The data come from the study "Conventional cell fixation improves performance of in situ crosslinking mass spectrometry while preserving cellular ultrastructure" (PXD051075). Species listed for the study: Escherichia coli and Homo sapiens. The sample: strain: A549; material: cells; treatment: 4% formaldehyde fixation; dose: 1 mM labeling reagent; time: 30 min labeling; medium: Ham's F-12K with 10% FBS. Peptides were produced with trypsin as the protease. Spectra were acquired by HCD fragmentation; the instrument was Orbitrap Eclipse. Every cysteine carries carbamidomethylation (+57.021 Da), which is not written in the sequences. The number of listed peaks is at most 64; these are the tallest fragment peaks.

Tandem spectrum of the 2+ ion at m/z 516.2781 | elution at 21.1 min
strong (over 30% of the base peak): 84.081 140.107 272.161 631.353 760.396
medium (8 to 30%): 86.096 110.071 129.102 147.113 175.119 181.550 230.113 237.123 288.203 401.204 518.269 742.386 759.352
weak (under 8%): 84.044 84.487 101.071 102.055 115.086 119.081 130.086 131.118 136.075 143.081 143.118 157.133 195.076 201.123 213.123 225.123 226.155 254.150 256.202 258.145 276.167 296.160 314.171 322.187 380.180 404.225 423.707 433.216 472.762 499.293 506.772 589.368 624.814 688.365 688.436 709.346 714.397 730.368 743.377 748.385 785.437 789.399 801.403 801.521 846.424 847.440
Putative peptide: SK[Propionyl]EINQTR
Posterior probability: 0.90
Runners-up: nothing close
Modifications: propionylation on K2 | Theoretical neutral mass: 1030.5407 Da | Mass error: +0.9 ppm | Backbone bonds with an ion: 7 of 7 | Species: Homo sapiens | Observed mass: 1030.542 Da | Order not fixed by the main ion series: none
Annotation:
- 760.396: y6
- 631.353: y5
- 272.161: b2
- 518.269: y4
- 401.204: b3
- 175.119: y1
- 86.096: imm. L/I
- 230.113: internal QT
- 742.386: y6-H2O
- 276.167: y2
- 472.762: y7++
- 102.055: imm. E
- 254.150: b2-H2O
- 743.377: y6-NH3
- 404.225: y3
- 314.171: internal K[Propionyl]E
- 84.044: imm. E-H2O
- 101.071: imm. Q
- 296.160: internal K[Propionyl]E-H2O